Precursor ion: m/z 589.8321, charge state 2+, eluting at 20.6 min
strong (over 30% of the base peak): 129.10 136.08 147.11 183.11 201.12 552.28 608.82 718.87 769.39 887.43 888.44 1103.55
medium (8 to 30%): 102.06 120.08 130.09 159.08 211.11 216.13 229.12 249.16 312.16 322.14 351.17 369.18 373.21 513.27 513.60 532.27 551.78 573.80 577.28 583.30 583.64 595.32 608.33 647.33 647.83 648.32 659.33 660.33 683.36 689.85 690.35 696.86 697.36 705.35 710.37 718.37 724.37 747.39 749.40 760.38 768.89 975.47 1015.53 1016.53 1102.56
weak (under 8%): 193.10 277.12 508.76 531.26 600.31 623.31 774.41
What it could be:
- (-17.03)-QLGTGHAVLTAK (0.65)
Measured neutral mass: 1177.650 Da
Peak identities:
129.10,y1-18
130.09,y1-17
147.11,y1
201.12,y2-17
577.28,b6
648.32,b7
747.39,b8
1015.53,b11-17
Likely also present: EVTGYISKYERYEK [z=3] - b2 229.12, y4 595.32, y5 724.37, y6 887.43, y8 1102.56

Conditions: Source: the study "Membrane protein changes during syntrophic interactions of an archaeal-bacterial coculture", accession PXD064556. Species listed for the study: Nitratidesulfovibrio vulgaris str. Hildenborough and Methanococcus maripaludis S2. Recorded for this sample: treatment: monoculture; material: whole cells; medium: CCMA medium, anaerobic, 37 °C; time: stationary phase. The peptides result from digestion with trypsin. Instrument: Orbitrap Exploris 480, HCD.